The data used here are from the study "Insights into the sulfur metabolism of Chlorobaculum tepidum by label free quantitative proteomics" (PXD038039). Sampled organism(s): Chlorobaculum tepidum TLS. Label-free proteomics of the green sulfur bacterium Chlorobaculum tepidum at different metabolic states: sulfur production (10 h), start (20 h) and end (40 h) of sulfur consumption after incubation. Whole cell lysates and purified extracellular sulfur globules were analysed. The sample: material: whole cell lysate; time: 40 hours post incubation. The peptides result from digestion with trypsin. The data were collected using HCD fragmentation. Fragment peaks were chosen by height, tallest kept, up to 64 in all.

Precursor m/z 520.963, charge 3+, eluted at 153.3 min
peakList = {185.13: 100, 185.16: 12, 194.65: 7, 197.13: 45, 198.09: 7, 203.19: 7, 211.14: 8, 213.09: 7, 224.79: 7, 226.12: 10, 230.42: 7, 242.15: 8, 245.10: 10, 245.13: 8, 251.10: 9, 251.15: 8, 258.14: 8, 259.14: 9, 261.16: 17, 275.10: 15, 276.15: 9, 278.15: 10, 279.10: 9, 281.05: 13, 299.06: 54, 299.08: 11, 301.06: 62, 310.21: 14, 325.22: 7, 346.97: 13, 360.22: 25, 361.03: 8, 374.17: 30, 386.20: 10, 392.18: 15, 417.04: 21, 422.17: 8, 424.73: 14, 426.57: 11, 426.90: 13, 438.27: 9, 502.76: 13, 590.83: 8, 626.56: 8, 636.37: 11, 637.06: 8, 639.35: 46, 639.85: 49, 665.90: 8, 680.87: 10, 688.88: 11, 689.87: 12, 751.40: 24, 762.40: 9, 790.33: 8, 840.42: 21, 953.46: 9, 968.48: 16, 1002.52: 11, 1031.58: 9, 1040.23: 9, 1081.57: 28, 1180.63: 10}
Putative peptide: AIVPVLQPFGIQEK with a sodium ion in place of a proton (+21.982 Da) (unlocalised)
Match confidence: low
Lower-ranked matches: none found
Peak annotations: 185.13 (b2), 639.85 (y11++ isotope), 639.35 (y11++), 1081.57 (y9), 840.42 (y7), 968.48 (y8), 310.21 (int. IVP), 426.90 (y11+++ isotope), 688.88 (y12++), 426.57 (y11+++), 1180.63 (y10), 438.27 (int. PVLQ)